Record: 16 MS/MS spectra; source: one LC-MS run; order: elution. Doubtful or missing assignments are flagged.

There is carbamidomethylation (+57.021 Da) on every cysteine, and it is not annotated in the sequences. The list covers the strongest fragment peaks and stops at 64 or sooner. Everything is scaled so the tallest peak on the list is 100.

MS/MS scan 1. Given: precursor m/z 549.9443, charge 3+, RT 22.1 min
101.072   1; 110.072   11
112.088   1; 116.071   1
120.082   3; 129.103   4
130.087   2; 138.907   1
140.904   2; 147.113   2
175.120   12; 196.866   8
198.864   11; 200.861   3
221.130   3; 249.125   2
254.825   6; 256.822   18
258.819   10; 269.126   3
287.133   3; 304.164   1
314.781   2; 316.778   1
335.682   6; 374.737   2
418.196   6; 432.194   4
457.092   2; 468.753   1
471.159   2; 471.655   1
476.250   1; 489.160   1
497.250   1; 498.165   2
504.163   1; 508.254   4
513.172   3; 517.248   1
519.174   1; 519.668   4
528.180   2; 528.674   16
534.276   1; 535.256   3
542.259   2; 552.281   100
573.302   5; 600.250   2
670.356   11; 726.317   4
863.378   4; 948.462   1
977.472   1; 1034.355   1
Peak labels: Imm-Q 101.072; Imm-H 110.072; Imm-R-NH3 112.088; y1-H2O+ 129.103; y1-NH3+ 130.087; y1+ 147.113; y7++ 335.682; b7++ 432.194; y5+ 476.250; y6+ 573.302; y7+ 670.356; b6+ 726.317; b7+ 863.378
Likeliest peptide: NDQRPDHLPPSQGGK as its M+2 isotope - strong, 90%
Chemical formula: C68H108N24O24; Matched intensity: 18%

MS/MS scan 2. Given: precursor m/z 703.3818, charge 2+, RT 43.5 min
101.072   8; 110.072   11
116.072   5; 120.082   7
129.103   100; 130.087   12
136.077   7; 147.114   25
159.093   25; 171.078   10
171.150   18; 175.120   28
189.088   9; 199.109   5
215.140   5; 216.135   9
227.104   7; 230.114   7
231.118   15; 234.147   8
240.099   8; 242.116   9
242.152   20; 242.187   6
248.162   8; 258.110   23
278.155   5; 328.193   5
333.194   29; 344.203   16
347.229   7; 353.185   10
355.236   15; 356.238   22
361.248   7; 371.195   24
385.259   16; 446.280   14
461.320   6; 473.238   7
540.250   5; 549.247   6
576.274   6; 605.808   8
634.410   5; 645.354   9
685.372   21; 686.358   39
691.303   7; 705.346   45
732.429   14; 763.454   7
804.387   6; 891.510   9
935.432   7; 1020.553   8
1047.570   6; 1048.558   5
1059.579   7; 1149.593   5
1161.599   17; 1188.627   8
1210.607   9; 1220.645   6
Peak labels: y1+ 175.120; b2-NH3+ 199.109; b2+ 216.135; y6+ 732.429; y9+ 1059.579; y10+ 1188.627
Likeliest peptide: SKENNVTITIER as its M+2 isotope - moderate, 70%

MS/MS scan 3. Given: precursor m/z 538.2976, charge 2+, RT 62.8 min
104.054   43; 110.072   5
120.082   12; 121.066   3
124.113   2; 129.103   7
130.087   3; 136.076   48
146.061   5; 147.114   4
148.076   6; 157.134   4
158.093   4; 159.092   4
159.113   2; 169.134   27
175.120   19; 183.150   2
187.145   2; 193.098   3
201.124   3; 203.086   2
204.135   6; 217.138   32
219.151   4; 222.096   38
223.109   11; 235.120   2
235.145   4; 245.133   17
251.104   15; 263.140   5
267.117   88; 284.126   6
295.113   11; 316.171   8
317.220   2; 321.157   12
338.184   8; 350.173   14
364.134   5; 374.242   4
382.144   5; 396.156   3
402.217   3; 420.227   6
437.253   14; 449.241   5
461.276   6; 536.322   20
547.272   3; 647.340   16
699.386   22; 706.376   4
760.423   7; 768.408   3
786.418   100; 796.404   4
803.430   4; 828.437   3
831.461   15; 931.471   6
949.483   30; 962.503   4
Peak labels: Imm-M 104.054; y1-H2O+ 129.103; y1-NH3+ 130.087; y1+ 147.114; y2+ 204.135; a2+ 217.138; b2+ 245.133; b3+ 316.171; y3+ 317.220; y4+ 374.242; y5+ 461.276; y7+ 647.340; y8+ 760.423; y9+ 831.461; y10+ 962.503
Likeliest peptide: IMAIGESGLGK - very strong, 99%
Chemical formula: C46H82N12O15S; Matched intensity: 22%; Specificity: one end was not made by the enzyme

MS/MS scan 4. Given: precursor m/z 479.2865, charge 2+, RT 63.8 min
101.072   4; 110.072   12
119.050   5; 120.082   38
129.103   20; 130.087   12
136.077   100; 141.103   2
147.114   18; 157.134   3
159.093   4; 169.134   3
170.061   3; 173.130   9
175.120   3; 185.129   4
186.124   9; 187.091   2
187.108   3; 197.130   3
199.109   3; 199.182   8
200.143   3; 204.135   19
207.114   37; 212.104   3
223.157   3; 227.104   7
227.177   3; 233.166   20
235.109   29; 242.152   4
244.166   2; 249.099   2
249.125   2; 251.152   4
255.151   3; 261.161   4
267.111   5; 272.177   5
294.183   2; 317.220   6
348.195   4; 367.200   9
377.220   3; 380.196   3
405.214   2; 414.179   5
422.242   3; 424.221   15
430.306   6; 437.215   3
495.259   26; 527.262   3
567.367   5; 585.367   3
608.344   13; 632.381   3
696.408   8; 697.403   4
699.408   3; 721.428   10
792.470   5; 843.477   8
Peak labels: Imm-H 110.072; Imm-F 120.082; y1-H2O+ 129.103; y1-NH3+ 130.087; y1+ 147.114; a2+ 233.166; b2+ 261.161; y3+ 317.220; internal-EHI 380.196; internal-FEH 414.179; y7++ 422.242; y4+ 430.306; internal-EHIG 437.215; b4+ 527.262; y5+ 567.367; y6+ 696.408; y7+ 843.477
Likeliest peptide: LFEHIGLK as its M+1 isotope - moderate, 65% or LFEHILGK as its M+1 isotope - very weak, 30%
The order of two neighbouring residues is in doubt.

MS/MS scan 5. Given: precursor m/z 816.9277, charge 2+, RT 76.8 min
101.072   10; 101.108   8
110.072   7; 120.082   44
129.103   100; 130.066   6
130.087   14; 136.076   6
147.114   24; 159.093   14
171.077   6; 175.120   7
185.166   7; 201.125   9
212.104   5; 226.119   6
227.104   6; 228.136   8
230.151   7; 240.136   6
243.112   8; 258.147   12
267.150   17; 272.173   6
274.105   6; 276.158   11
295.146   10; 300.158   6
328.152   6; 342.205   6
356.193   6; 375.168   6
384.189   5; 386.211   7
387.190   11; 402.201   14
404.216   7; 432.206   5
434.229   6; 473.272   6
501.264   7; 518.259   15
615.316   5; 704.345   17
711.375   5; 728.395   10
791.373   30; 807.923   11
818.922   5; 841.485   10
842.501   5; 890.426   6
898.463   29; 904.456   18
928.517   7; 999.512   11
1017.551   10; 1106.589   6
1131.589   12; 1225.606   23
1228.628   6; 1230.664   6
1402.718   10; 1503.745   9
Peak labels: Imm-Q 101.072; a1+ 101.108; y1-H2O+ 129.103; y1-NH3+ 130.087; y1+ 147.114; Imm-W 159.093; internal-LS 201.125; internal-NL 228.136; b2+ 230.151; internal-NQ 243.112; y2-H2O+ 258.147; internal-TGD 274.105; y2+ 276.158; b7-NH3++ 356.193; b4-H2O+ 384.189; y3-H2O+ 386.211; y3-NH3+ 387.190; b4+ 402.201; y3+ 404.216; a5+ 473.272; b5+ 501.264; y4+ 518.259; b6+ 615.316; y5+ 704.345; b7-NH3+ 711.375; b7+ 728.395; y6+ 791.373; prec-NH3++ 807.923; b8+ 841.485; y7+ 904.456; b9+ 928.517; y8+ 1017.551; y9+ 1131.589; b11+ 1228.628; y10+ 1230.664; y12+ 1402.718; y13+ 1503.745
Likeliest peptide: KTGDVNLLSWNQEK as its M+1 isotope - very strong, 99%
Chemical formula: C71H114N20O24; Matched intensity: 65%

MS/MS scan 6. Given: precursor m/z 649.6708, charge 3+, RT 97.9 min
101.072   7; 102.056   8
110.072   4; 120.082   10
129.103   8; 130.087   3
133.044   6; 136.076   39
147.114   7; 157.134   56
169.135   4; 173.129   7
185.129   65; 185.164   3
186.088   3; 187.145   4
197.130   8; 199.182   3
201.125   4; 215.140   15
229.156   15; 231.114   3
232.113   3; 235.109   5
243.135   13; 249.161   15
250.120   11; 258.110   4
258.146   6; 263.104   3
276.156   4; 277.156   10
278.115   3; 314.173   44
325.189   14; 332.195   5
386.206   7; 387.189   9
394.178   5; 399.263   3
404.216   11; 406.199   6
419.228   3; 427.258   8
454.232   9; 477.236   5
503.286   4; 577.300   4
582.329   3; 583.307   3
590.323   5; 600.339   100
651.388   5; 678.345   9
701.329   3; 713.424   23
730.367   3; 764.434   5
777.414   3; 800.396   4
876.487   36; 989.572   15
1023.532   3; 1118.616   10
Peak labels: none made
Likeliest peptide: none found

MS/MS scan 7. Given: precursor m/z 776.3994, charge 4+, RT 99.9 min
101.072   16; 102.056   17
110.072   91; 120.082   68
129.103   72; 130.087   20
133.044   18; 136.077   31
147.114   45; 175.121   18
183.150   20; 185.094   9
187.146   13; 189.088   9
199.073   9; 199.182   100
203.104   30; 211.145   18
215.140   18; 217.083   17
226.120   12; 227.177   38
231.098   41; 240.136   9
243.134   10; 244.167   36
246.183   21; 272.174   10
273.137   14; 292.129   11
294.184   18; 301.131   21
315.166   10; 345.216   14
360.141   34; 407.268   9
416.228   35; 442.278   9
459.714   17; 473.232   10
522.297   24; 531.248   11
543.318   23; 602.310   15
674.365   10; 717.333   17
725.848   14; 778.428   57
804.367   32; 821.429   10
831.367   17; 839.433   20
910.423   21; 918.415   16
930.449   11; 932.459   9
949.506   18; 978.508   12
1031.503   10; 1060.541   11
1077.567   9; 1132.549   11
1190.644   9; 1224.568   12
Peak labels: Imm-E 102.056; Imm-H 110.072; Imm-F 120.082; y1-H2O+ 129.103; y1-NH3+ 130.087; y1+ 147.114; a2+ 199.182; b2+ 227.177; y2+ 244.167; y3+ 345.216; y7+ 839.433
Likeliest peptide: LIESETDEKVPLFTTDTNNIDEHLTPK as its M+3 isotope - weak, 60%

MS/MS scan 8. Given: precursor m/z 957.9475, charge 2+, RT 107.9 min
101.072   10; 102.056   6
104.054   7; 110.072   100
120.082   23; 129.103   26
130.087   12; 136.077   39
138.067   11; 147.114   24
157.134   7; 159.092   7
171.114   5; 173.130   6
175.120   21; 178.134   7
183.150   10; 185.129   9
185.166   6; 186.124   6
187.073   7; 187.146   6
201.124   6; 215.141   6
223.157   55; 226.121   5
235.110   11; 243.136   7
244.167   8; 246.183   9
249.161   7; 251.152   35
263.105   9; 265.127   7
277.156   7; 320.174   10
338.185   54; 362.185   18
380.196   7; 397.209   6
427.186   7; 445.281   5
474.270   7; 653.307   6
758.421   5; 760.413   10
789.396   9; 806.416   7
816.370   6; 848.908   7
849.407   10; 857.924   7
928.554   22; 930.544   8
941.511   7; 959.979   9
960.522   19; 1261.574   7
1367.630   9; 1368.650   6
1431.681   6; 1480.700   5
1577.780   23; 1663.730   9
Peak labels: Imm-E 102.056; Imm-H 110.072; Imm-F 120.082; y1-H2O+ 129.103; y1-NH3+ 130.087; Imm-Y 136.077; y1+ 147.114; Imm-W 159.092; internal-IE-CO 215.141; a2+ 223.157; internal-IE 243.136; y2+ 246.183; b2+ 251.152; b3-H2O+ 362.185; b3+ 380.196; y4+ 474.270; b5+ 653.307; y7-NH3+ 789.396; y7+ 806.416; b6+ 816.370; y13+ 1663.730
Likeliest peptide: HIESWYEYFNANNVK as its M+1 isotope - very strong, 99%
Chemical formula: C89H120N22O26; Matched intensity: 50%

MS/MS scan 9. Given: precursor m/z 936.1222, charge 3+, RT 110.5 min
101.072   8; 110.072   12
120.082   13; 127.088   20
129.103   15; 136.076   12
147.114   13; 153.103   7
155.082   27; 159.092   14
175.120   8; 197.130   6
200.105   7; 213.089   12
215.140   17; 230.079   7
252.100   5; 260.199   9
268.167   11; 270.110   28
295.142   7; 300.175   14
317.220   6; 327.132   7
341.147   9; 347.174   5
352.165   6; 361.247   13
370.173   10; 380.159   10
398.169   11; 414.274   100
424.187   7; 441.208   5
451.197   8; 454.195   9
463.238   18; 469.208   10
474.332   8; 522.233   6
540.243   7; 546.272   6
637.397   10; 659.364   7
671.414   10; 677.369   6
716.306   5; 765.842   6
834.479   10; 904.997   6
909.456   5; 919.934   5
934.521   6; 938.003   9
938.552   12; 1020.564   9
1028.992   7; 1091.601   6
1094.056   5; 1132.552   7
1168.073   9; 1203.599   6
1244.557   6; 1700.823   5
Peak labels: Imm-Q 101.072; Imm-H 110.072; Imm-F 120.082; Imm-Y 136.076; y1+ 175.120; a2+ 215.140; b4-H2O+ 454.195; y15++ 909.456; y17-H2O++ 1028.992; y19++ 1168.073
Likeliest peptide: EINDFIQEYSQSHN[+0.9840]LQVQTENIR - very weak, 20% or EINDFIQEYSQSHNLQVQTEN[+0.9840]IR - very weak, 5%
Same sequence; the site is what is uncertain.

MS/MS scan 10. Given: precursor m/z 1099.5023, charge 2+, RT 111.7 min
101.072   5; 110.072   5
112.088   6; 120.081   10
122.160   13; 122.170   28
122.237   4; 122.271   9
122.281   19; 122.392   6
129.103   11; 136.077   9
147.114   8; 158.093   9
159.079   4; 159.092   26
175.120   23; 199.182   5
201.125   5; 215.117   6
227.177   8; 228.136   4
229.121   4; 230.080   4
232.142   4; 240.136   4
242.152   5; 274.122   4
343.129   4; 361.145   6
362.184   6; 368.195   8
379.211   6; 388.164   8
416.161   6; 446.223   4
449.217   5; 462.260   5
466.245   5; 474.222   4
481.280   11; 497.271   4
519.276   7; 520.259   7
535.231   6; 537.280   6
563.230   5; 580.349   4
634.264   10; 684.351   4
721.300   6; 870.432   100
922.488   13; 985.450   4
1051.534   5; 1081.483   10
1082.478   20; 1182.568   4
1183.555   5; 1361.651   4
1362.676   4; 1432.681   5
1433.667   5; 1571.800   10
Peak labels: y1-H2O+ 129.103; Imm-Y 136.077; y1+ 147.114; b2+ 159.079; b4-H2O+ 343.129; y4+ 462.260; b5+ 474.222; y8+ 922.488; y9+ 1051.534; y10+ 1182.568; y12+ 1432.681
Likeliest peptide: GTSDLYQ[+0.9840]SYMEPSYIESVK - moderate, 70% or GTSDLYQSYMEPSYIESVK as its M+1 isotope - very weak, 15%
A deamidated peptide is hard to tell from a heavier isotope of the unmodified one.

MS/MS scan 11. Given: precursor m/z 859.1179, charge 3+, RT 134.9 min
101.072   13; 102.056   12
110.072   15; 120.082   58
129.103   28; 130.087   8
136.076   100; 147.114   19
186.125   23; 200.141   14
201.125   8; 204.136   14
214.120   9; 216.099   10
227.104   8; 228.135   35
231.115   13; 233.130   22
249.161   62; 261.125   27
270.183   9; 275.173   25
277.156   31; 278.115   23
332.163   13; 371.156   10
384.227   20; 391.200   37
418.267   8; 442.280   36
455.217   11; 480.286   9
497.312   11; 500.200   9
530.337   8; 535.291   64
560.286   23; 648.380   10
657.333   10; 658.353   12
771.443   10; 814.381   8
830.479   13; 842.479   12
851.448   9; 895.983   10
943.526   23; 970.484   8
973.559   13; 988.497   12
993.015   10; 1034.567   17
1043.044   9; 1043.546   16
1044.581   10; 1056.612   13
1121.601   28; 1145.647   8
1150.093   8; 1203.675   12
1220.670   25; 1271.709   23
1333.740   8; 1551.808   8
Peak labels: Imm-E 102.056; Imm-H 110.072; Imm-F 120.082; y1-H2O+ 129.103; y1-NH3+ 130.087; Imm-Y 136.076; y1+ 147.114; y2-H2O+ 186.125; y2+ 204.136; a2+ 249.161; y3+ 275.173; b2+ 277.156; internal-PYA 332.163; b3+ 391.200; y5+ 535.291; y6+ 648.380; y20++ 1043.044; y20++ isotope 1043.546; y13+ 1271.709
Likeliest peptide: IYNVTGFLEEHPGGGEIILPYAGK as its M+1 isotope - strong, 90%
Chemical formula: C120H180N28O35; Matched intensity: 48%

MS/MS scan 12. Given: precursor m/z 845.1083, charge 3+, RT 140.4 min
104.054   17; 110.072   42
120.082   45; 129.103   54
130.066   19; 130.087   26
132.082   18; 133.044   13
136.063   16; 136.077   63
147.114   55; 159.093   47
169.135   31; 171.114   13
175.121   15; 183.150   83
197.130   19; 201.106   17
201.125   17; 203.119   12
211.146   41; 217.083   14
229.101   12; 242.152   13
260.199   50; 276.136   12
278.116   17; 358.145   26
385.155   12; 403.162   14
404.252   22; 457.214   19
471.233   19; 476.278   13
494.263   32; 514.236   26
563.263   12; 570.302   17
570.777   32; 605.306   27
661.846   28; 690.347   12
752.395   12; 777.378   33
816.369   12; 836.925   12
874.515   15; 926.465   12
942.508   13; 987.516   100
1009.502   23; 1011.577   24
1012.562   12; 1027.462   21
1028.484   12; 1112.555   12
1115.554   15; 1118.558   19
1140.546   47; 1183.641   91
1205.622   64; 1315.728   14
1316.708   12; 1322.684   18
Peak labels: none made
Likeliest peptide: no reliable match

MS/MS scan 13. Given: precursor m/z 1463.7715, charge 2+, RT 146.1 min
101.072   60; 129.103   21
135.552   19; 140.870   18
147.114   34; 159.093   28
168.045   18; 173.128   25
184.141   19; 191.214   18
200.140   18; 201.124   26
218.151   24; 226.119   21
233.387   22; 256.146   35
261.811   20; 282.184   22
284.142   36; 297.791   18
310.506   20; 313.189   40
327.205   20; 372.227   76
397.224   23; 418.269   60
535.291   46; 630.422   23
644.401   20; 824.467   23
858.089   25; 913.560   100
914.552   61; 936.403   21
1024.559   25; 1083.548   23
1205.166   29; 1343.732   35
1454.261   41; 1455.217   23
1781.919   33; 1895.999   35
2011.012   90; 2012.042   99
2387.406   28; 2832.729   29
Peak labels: Imm-Q 101.072; y1-H2O+ 129.103; y1+ 147.114; Imm-W 159.093; y2-H2O+ 200.140; y2-NH3+ 201.124; y2+ 218.151; b3+ 313.189; internal-PWL 397.224; y4+ 418.269; y6+ 630.422; y8+ 913.560; b16+ 1781.919; b17+ 1895.999; b18+ 2011.012
Likeliest peptide: ALQFNPDNRPTATELLNDPWLVSIAK as its M+3 isotope - strong, 90%
Chemical formula: C132H207N35O40; Matched intensity: 40%

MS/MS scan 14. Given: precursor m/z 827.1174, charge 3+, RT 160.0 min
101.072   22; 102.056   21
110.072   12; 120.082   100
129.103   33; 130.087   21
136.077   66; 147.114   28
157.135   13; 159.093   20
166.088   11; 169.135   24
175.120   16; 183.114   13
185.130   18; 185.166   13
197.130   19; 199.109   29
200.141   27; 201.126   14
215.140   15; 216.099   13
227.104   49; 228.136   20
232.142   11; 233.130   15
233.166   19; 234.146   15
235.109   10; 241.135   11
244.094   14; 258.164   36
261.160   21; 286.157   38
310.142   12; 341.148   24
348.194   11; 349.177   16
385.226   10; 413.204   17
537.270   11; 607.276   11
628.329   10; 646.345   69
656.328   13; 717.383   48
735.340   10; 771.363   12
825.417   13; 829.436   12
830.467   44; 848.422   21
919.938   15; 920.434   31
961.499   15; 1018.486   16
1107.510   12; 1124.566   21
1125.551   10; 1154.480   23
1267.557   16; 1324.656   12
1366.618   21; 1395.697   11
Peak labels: Imm-E 102.056; Imm-F 120.082; y1-H2O+ 129.103; y1-NH3+ 130.087; y1+ 147.114; a2+ 157.135; y3-H2O++ 166.088; b2+ 185.130; y2+ 234.146; internal-ISF 348.194; y3+ 349.177; internal-PSLD 413.204; y6-H2O+ 628.329; y6+ 646.345; internal-PETTNI 656.328; y7+ 717.383; y8+ 830.467
Likeliest peptide: LASNISFLFPETTNIIAPSLDSK as its M+1 isotope - strong, 85%
Chemical formula: C113H180N26O36; Matched intensity: 36%

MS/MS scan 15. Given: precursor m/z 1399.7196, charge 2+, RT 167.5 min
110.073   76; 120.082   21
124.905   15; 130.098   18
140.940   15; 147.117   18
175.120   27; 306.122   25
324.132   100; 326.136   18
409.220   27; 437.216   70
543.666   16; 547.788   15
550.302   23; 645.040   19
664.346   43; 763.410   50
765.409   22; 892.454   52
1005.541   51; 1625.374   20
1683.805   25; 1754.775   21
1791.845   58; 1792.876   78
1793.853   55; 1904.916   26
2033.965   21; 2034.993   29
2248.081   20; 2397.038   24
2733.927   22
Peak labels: Imm-H 110.073; Imm-F 120.082; y1+ 175.120; b3-H2O+ 306.122; b3+ 324.132; a4+ 409.220; b4+ 437.216; b5+ 550.302; b6+ 664.346; b7+ 763.410; b8+ 892.454; b9+ 1005.541; y15+ 1792.876; y17+ 2034.993
Likeliest peptide: GEHLLNVELPDETIDIIQN[+0.9840]FTTER as its M+1 isotope - weak, 55% or GEHLLNVELPDETIDIIQ[+0.9840]NFTTER as its M+1 isotope - very weak, 30%

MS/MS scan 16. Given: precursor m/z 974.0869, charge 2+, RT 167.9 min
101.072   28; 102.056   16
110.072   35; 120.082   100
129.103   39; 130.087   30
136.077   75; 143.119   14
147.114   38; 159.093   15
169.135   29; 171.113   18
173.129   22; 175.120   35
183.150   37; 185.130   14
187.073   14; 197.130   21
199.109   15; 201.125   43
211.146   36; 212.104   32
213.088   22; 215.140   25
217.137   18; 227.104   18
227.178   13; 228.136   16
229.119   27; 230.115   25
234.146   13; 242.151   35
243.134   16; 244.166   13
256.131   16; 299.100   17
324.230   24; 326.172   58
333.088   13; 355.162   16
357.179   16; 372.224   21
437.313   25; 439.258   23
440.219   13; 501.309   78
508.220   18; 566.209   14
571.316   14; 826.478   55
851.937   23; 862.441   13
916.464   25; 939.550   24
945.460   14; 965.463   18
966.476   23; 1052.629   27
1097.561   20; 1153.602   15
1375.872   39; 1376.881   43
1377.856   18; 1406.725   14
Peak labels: Imm-Q 101.072; y1-H2O+ 129.103; y1-NH3+ 130.087; y1+ 147.114; a2+ 201.125; b2+ 229.119; internal-PAS 256.131; internal-PLI 324.230; internal-PLD 326.172; internal-DLQ 357.179; internal-PLII 437.313; internal-LPLD 439.258; y5+ 501.309; b5+ 571.316; y8+ 826.478; y9+ 939.550; y10+ 1052.629; y13+ 1375.872; y13+ isotope 1376.881
Likeliest peptide: LDLQTPLIILPLDPASVK as its M+1 isotope - strong, 90%
Chemical formula: C91H156N20O26; Matched intensity: 39%

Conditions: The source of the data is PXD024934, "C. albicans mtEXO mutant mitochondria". This sample is of Candida albicans origin. Sample details: material: isolated mitochondria; extract: FASP trypsin digest. The protease here was trypsin. The mass spectrometer used was LTQ Orbitrap Elite, with HCD as the fragmentation method.